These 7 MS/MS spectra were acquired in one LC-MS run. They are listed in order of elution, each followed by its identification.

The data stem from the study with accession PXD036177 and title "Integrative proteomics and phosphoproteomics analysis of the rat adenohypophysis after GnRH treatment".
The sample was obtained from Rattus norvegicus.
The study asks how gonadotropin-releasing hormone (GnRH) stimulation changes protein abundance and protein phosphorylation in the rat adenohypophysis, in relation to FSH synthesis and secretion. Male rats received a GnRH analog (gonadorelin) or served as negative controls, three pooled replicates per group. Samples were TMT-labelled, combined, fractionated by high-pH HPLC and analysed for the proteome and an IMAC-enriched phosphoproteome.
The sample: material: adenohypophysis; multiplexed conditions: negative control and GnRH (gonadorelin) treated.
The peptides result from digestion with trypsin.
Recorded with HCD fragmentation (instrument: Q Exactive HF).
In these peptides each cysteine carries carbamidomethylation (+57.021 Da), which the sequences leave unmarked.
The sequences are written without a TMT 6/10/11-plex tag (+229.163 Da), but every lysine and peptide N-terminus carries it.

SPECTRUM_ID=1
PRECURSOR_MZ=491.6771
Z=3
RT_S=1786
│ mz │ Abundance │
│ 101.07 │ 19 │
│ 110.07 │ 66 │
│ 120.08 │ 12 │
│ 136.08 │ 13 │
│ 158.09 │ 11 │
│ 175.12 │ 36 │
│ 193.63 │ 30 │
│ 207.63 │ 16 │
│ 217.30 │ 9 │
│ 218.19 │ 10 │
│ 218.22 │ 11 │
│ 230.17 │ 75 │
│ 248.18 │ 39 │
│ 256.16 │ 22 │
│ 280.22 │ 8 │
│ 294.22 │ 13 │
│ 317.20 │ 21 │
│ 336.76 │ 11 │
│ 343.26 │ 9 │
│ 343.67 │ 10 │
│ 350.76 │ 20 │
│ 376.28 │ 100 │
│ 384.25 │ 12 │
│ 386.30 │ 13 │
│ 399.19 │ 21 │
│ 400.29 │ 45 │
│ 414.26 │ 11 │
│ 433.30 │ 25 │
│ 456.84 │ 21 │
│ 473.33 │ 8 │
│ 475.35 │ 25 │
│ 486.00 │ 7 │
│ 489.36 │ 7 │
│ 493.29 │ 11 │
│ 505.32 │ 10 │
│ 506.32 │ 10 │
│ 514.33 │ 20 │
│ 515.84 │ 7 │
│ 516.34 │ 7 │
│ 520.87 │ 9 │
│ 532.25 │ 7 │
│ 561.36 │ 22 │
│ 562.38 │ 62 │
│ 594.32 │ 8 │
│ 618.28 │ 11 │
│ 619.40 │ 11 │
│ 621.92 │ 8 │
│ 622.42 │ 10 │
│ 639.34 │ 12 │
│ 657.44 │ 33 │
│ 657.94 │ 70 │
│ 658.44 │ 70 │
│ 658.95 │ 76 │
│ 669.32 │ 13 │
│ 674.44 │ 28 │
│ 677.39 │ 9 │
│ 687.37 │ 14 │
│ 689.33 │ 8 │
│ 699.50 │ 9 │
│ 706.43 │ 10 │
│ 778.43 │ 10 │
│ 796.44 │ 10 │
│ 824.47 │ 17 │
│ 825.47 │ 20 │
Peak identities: immonium Q = 101.07; cleaved tag = 230.17; b(1)^2 = 294.22; b(2)^2 = 350.76; y(1) = 376.28; b(3)^2 = 400.29; y(2) = 433.30; b(4)^2 = 456.84; precursor-NH3^3 = 486.00; b(5)^2 = 520.87; y(3) = 561.36; y(4) = 674.44
Best match: KLVIQGK (99%)
Calculated mass: 1472.0059 Da | Error: +2.4 ppm

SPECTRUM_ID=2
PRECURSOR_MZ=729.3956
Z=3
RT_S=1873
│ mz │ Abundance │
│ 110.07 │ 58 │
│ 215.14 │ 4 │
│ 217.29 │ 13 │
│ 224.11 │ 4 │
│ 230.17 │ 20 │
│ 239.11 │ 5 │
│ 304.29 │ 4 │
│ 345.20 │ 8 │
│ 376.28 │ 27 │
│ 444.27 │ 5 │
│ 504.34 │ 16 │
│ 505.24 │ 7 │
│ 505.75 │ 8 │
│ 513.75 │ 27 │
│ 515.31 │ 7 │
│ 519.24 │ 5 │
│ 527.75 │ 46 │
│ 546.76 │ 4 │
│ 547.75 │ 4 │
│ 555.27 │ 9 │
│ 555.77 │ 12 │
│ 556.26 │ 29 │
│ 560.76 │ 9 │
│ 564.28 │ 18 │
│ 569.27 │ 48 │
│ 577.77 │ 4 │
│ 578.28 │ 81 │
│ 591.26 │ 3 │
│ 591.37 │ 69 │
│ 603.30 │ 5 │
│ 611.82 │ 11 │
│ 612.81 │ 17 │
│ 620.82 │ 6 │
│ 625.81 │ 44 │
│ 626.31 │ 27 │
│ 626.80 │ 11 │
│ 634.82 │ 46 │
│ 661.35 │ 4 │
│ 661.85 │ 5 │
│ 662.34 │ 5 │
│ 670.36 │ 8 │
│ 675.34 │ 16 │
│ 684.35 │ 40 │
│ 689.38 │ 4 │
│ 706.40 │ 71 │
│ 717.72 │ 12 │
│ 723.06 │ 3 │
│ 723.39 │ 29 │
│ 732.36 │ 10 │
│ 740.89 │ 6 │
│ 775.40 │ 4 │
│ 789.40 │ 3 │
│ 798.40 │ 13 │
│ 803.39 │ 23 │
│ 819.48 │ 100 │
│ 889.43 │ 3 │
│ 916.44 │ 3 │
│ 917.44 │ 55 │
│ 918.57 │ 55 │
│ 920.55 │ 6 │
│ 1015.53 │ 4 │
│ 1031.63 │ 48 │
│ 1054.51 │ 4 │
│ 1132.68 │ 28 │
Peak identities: immonium H = 110.07; int. TL = 215.14; cleaved tag = 230.17; int. HT = 239.11; b(1) = 345.20; y(1) = 376.28; b(2) = 444.27; y(2) = 504.34; b(3) = 515.31; b(8)-NH3^2 = 519.24; b(8)^2 = 527.75; b(9)-H2O^2 = 569.27; b(9)^2 = 578.28; y(3) = 591.37; b(10)-H2O^2 = 625.81; b(10)-NH3^2 = 626.31; b(10)^2 = 634.82; b(11)^2 = 684.35; y(4) = 706.40; precursor-H2O^3 = 723.39; b(5) = 732.36; b(12)^2 = 740.89; a(6) = 775.40; b(13)-H2O^2 = 789.40; b(13)^2 = 798.40; b(6) = 803.39; y(5) = 819.48; b(7) = 917.44; y(7) = 1031.63; y(8) = 1132.68
Best match: DVACGANHTLVLDSQK (99%)
Calculated mass: 2185.1567 Da | Error: +3.8 ppm

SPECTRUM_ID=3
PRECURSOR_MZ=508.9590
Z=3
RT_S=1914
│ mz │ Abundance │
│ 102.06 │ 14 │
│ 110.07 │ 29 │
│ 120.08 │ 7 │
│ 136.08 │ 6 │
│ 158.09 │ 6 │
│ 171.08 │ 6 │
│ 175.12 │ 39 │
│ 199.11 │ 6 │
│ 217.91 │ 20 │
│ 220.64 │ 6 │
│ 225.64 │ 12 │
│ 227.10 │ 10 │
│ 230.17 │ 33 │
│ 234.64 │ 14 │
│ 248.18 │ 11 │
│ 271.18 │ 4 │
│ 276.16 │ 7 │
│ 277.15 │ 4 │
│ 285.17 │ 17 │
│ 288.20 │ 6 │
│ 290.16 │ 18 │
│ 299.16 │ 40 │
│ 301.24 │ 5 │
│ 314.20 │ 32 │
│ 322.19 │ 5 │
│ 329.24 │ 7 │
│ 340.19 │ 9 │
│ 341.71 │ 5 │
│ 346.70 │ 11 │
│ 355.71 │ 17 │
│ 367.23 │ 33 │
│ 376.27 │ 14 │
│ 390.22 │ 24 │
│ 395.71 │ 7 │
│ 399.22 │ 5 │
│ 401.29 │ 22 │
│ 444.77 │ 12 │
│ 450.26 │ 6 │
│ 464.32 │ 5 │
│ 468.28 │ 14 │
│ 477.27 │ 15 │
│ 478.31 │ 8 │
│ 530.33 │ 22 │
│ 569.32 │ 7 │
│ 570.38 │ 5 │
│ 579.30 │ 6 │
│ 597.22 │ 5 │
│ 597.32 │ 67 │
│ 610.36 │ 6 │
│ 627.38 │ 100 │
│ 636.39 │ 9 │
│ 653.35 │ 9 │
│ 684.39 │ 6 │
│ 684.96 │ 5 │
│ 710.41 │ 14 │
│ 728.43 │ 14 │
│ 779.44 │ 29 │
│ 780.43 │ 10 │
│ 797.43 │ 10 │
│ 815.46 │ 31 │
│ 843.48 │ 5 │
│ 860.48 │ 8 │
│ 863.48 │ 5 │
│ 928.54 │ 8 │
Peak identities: immonium E = 102.06; immonium H = 110.07; y(1)-NH3 = 158.09; y(1) = 175.12; int. TP = 199.11; b(2)-H2O^2 = 225.64; int. PE = 227.10; cleaved tag = 230.17; b(2)^2 = 234.64; y(2)-NH3 = 271.18; y(2) = 288.20; b(3)-H2O^2 = 290.16; b(3)^2 = 299.16; y(5)^2 = 314.20; int. PEL = 340.19; b(4)-H2O^2 = 346.70; b(4)^2 = 355.71; b(1) = 367.23; b(5)-H2O^2 = 390.22; b(5)^2 = 399.22; y(3) = 401.29; b(2)-H2O = 450.26; b(2) = 468.28; y(4) = 530.33; a(3) = 569.32; b(3)-H2O = 579.30; b(3) = 597.32; y(5)-NH3 = 610.36; y(5) = 627.38; b(4) = 710.41; y(6) = 728.43; b(5) = 797.43; y(7) = 815.46; y(8) = 928.54
Best match: HTELSTPELLR (99%)
Calculated mass: 1523.8510 Da | Error: +2.7 ppm

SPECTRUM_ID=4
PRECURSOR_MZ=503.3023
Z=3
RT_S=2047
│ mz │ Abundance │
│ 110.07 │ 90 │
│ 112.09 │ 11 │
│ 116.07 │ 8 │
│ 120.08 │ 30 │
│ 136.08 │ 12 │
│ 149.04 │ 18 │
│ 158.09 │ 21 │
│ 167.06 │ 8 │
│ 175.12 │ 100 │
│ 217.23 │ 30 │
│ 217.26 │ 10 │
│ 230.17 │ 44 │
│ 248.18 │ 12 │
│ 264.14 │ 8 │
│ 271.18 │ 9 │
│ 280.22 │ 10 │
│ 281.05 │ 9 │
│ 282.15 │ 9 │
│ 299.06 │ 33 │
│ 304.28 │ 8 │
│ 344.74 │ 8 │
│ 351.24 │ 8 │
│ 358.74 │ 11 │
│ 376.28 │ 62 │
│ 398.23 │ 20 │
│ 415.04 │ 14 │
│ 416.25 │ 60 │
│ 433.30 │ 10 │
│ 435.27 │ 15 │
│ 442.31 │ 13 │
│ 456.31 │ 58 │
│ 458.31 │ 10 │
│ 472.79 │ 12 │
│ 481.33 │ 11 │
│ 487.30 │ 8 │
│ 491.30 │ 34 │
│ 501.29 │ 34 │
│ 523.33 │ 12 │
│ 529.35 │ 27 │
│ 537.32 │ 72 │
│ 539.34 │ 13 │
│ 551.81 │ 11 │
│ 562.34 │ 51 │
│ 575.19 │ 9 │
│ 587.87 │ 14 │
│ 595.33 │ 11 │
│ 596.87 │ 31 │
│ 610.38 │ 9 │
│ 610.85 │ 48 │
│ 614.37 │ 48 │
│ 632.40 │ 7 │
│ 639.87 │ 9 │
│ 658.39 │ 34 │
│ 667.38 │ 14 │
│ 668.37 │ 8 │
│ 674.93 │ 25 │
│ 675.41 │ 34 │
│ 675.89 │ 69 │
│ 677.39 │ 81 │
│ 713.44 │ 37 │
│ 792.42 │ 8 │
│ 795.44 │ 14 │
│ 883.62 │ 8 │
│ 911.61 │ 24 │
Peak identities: immonium R-NH3 = 112.09; immonium F = 120.08; y(1)-NH3 = 158.09; y(1) = 175.12; cleaved tag = 230.17; y(2)-NH3 = 271.18; b(2)^2 = 358.74; b(3)^2 = 416.25; y(3) = 435.27; b(4)^2 = 472.79; b(5)^2 = 537.32; b(6)^2 = 610.85; b(7)-H2O^2 = 658.39; y(5) = 677.39; y(6) = 792.42
Best match: KEDIEFIR (99%)
Calculated mass: 1506.8812 Da | Error: +2.6 ppm

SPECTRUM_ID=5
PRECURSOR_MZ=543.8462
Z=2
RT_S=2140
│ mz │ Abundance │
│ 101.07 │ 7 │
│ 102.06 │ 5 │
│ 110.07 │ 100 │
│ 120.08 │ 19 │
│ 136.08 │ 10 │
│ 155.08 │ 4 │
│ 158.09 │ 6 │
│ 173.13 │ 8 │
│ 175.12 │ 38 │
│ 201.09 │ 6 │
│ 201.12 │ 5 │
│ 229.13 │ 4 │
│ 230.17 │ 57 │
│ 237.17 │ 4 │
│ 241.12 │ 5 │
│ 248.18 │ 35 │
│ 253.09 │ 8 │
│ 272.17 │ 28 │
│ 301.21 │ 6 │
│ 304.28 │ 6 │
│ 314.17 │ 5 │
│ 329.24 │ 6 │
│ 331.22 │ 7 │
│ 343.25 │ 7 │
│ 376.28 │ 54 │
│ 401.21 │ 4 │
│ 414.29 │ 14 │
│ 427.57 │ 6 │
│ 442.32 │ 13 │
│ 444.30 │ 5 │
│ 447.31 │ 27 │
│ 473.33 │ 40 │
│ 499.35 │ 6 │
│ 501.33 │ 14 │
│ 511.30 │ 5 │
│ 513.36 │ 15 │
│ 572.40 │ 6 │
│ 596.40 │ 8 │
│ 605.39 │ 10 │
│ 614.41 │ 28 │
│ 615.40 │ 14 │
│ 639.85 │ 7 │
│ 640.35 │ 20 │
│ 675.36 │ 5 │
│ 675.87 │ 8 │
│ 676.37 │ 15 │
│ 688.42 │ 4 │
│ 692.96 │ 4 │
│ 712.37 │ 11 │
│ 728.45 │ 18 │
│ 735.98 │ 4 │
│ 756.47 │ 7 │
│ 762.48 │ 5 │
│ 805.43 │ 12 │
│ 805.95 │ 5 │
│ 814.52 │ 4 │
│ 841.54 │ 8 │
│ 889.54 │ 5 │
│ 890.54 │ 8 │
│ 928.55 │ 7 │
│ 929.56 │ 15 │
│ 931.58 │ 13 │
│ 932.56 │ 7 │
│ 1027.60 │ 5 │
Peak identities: y(1)-NH3 = 158.09; y(1) = 175.12; y(2)-NH3 = 229.13; cleaved tag = 230.17; b(1) = 331.22; b(2) = 444.30; a(3) = 473.33; b(3) = 501.33; b(5) = 728.45; y(7) = 756.47; b(6) = 841.54
Best match: TIGNLIAR (98%)
Calculated mass: 1085.6760 Da | Error: +1.7 ppm

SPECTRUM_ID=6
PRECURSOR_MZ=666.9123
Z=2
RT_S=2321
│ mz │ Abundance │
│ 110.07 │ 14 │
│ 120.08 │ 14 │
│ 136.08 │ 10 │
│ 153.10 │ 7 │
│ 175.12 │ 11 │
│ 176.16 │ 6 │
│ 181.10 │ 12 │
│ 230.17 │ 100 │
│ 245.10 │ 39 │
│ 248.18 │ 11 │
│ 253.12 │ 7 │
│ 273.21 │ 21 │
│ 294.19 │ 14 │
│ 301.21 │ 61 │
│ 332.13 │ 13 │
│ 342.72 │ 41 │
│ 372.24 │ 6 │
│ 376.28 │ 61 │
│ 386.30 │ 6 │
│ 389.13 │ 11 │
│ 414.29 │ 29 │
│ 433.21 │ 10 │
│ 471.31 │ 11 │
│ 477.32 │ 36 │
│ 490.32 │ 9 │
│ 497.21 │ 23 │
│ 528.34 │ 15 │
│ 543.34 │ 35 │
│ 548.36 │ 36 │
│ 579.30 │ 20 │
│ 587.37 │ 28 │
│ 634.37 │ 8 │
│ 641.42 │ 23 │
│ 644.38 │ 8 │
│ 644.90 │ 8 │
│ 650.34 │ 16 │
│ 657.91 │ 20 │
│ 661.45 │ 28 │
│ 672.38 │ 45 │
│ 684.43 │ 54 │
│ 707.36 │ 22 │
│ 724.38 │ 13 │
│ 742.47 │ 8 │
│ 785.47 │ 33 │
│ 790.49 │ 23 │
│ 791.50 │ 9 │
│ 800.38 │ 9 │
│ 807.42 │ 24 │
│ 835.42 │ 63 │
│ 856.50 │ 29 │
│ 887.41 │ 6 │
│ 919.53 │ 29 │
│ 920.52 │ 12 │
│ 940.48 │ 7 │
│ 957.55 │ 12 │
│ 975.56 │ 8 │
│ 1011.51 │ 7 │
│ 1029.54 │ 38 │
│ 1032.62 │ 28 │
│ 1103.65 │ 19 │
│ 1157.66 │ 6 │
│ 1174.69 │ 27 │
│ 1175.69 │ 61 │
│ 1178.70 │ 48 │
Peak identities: cleaved tag = 230.17; a(1) = 273.21; b(1) = 301.21; y(1) = 376.28; a(2) = 386.30; b(2) = 414.29; y(2) = 477.32; b(3) = 543.34; y(3) = 548.36; a(4) = 644.38; precursor-H2O^2 = 657.91; y(4) = 661.45; b(4) = 672.38; b(5) = 785.47; y(5) = 790.49; b(6) = 856.50; y(6) = 919.53; b(7) = 957.55; y(7) = 1032.62
Best match: ALEELATK (99%)
Calculated mass: 1331.8066 Da | Error: +2.6 ppm

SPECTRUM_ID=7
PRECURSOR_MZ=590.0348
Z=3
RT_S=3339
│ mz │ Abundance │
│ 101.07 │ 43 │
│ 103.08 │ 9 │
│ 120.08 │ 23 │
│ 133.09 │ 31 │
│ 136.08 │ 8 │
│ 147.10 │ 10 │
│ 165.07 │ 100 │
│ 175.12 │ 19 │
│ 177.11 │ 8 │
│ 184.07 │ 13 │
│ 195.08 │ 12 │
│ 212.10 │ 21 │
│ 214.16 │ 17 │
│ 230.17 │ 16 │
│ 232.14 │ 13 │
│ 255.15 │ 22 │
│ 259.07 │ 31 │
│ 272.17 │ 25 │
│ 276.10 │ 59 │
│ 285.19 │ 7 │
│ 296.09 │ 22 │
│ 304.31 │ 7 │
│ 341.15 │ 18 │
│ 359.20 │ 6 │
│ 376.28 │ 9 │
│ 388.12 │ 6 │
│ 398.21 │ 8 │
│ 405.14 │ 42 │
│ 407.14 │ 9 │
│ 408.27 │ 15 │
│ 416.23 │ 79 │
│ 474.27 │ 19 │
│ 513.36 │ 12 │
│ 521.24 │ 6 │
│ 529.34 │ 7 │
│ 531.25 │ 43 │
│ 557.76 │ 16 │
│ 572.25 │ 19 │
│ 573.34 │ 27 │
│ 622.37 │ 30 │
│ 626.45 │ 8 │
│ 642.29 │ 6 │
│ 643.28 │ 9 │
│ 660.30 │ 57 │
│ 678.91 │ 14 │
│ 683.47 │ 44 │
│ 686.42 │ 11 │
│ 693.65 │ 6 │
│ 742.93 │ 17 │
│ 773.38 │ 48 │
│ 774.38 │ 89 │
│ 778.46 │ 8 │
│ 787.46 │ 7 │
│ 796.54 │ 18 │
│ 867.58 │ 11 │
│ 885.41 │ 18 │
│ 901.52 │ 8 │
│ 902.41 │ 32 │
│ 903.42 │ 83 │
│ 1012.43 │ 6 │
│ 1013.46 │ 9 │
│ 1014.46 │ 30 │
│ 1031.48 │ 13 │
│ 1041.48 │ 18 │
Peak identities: y(1) = 175.12; cleaved tag = 230.17; y(2) = 232.14; y(4) = 474.27; b(3) = 513.36; y(5) = 573.34; b(4) = 626.45; b(5) = 683.47; y(6) = 686.42; y(7) = 787.46; b(6) = 796.54; b(7) = 867.58; y(8) = 901.52
Best match: LGLLGLANTLVIEGR (90%)
Calculated mass: 1767.0821 Da | Error: +0.3 ppm